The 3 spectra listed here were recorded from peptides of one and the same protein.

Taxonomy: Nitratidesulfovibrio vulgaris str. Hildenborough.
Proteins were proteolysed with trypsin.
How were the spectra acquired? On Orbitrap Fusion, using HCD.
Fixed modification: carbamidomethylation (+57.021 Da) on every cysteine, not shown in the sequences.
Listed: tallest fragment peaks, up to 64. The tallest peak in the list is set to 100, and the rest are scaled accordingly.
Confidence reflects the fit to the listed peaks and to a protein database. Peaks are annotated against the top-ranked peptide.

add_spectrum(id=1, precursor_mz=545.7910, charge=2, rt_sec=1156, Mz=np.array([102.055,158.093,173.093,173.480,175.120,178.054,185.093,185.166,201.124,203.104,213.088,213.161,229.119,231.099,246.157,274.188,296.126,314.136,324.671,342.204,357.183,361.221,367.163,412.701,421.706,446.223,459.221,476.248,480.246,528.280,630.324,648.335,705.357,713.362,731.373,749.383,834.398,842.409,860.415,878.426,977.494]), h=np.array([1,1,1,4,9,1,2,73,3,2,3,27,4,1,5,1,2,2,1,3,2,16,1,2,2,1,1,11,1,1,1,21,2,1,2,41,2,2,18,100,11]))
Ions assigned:
175.120  y1
274.188  y2
361.221  y3
476.248  y4
648.335  y6
324.671  y6^2
749.383  y7
878.426  y8
977.494  y9
213.161  b2
342.204  b3
158.093  y1-NH3
459.221  y4-NH3
630.324  y6-H2O
731.373  y7-H2O
860.415  y8-H2O
480.246  y9-H2O^2
185.166  a2
173.093  TA internal
185.093  TT-H2O internal
201.124  VE-CO internal
203.104  TT internal
213.088  ET-H2O internal
229.119  VE internal
231.099  ET internal
102.055  Imm-E
ID: LVETTADSVR
Confidence in the match: almost certain, 99%

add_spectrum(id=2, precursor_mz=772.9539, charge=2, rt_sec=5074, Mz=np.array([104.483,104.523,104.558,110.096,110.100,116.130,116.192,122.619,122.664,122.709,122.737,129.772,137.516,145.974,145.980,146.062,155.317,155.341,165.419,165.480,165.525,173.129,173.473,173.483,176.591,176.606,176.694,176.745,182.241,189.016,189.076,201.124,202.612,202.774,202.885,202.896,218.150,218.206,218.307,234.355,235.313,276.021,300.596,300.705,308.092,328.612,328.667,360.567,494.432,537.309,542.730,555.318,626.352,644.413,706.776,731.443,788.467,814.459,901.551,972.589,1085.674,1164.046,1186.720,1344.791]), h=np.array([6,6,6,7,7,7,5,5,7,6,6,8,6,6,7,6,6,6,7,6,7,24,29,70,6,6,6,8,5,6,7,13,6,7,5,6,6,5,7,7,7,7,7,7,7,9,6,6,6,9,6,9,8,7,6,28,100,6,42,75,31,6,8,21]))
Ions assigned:
644.413  y6
731.443  y7
788.467  y8
901.551  y9
972.589  y10
1085.674  y11
1186.720  y12
1344.791  y14
201.124  b2
555.318  b6-H2O
626.352  b7-H2O
173.129  a2
ID: TVASTLALGSASLVVR
Confidence in the match: almost certain, 99%

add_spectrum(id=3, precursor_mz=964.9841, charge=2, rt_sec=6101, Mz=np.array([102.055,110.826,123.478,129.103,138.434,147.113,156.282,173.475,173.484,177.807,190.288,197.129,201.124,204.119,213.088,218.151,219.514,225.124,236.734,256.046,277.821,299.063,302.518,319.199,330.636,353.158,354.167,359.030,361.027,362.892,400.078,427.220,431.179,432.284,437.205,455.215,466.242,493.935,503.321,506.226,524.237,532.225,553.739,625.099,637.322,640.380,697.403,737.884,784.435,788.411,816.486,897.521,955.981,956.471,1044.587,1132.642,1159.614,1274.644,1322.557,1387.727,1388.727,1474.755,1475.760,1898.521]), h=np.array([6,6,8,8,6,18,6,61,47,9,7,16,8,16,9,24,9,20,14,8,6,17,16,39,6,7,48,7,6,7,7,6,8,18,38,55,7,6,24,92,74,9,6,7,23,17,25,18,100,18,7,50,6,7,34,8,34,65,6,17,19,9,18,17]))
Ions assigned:
147.113  y1
218.151  y2
319.199  y3
432.284  y4
503.321  y5
640.380  y6
697.403  y7
784.435  y8
897.521  y9
1044.587  y10
1159.614  y11
1274.644  y12
1387.727  y13
1474.755  y14
737.884  y14^2
788.411  y15^2
225.124  b2
354.167  b3
455.215  b4
129.103  y1-H2O
201.124  y2-NH3
437.205  b4-H2O
524.237  b5-H2O
637.322  b6-H2O
197.129  a2
427.220  a4
955.981  precursor-H2O^2
956.471  precursor-NH3^2
353.158  SGHA internal
431.179  SLDD internal
102.055  Imm-E
1388.727  y13 isotope
ID: [Gln->pyro-Glu]-QIETSLDDFISGHALTAK
Confidence in the match: almost certain, 99%

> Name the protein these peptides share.
Methyl-accepting chemotaxis protein (DVU_1869, Q72AX1).

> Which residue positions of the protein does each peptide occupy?
QIETSLDDFISGHALTAK (51-68), TVASTLALGSASLVVR (75-90), LVETTADSVR (701-710).

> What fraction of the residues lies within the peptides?
They cover 44 of 771 residues (6%).